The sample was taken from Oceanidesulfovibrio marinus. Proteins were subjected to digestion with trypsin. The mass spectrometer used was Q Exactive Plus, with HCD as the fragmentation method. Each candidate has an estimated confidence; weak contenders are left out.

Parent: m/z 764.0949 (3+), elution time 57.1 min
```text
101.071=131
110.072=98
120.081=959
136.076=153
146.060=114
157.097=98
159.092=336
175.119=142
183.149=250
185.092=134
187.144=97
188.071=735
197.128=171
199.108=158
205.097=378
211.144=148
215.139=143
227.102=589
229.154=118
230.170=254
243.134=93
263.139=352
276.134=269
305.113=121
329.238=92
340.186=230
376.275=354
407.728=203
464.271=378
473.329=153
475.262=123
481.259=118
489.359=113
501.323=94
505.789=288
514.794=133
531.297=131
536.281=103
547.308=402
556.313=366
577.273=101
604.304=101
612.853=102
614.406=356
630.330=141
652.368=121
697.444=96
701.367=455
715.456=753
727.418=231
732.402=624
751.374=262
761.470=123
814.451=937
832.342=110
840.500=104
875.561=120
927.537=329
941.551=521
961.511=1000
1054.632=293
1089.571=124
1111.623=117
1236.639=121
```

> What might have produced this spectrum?
- [TMT6plex]-TLGITPELFQPIFENSVR, firm, 99%

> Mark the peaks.
101.071 imm. Q; 120.081 imm. F; 175.119 y1; 230.170 intact tag; 340.186 internal PEL; 473.329 a3; 475.262 y4; 481.259 y8++; 501.323 b3; 536.281 y9-H2O++; 604.304 y5; 614.406 b4; 697.444 b5-H2O; 715.456 b5; 751.374 y6; 941.551 b7; 961.511 y8; 1054.632 b8; 1089.571 y9; 1236.639 y10